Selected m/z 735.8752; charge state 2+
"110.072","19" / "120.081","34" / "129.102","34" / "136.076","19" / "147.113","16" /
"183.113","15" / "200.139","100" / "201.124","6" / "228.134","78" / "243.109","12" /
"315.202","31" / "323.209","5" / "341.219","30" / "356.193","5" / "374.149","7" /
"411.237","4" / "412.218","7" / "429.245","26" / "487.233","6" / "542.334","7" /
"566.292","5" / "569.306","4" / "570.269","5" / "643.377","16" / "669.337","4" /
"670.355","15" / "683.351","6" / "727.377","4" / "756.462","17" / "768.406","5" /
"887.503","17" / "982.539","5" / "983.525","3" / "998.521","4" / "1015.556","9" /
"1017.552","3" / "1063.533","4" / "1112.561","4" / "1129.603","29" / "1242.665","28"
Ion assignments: 669.337 -> y(5); 768.406 -> y(6) +V; 982.539 -> y(8) +TI; 1242.665 -> y(10) +PY; 670.355 -> y(11) 2+ +P; 1112.561 -> b(9); 727.377 -> prec-NH3 2+; 120.081 -> immonium F; 136.076 -> immonium Y
Best candidate: MPPYTIVYFPSR - 0.99
Mods: none; Precursor error: -1.3 ppm; Intensity explained: 18%; From protein: Glutathione S-transferase (Gstp3, Q8VC73); Protein positions: 1-12
Likely co-fragmented peptide: NLINQMLTINPAK/2 at m/z 735.41, with 147.113 -> y(1); 228.134 -> b(2); 315.202 -> y(3); 341.219 -> b(3); 429.245 -> y(4); 542.334 -> y(5); 643.377 -> y(6); 756.462 -> y(7); 887.503 -> y(8); 1129.603 -> y(10)

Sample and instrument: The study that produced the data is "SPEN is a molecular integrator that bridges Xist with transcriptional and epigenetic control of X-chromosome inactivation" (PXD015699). The biological material was derived from Mus musculus. Conditions of this sample: material: nuclear extract; extract: GFP-trap immunoprecipitate. Digestion of the proteins employed trypsin. The measurements used Q Exactive HF-X as the mass spectrometer and HCD for fragmentation.